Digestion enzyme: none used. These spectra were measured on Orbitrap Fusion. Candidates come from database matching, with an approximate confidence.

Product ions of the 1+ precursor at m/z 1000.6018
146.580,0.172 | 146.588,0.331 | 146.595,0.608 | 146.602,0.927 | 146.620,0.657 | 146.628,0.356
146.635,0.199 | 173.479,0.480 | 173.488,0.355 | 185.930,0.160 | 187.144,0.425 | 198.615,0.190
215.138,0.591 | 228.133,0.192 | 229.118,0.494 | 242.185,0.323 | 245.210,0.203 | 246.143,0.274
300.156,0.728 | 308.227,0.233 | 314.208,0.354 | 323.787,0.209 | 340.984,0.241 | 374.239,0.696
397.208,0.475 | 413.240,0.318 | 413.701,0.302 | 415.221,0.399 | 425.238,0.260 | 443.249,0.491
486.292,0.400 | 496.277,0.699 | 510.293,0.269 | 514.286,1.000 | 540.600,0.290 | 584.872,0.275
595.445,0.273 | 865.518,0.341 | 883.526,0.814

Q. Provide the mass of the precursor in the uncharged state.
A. 999.595 Da = 1 × (m/z − 1.00728).

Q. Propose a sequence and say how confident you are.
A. TLVEAIKQV (secure, 99%)

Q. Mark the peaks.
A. 514.29 b5, 883.53 b8, 300.16 int VEA, 496.28 b5-H2O, 374.24 y3, 215.14 b2, 443.25 b4, 187.14 a2, 486.29 a5, 314.21 b3, 865.52 b8-H2O, 413.24 int LVEA, 246.14 y2, 425.24 b4-H2O, 228.13 y2-H2O

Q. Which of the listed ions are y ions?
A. y2 and y3.

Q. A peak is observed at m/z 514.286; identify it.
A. That's b5 at m/z 514.286, in other words the first 5 residues (TLVEA), charge 1+.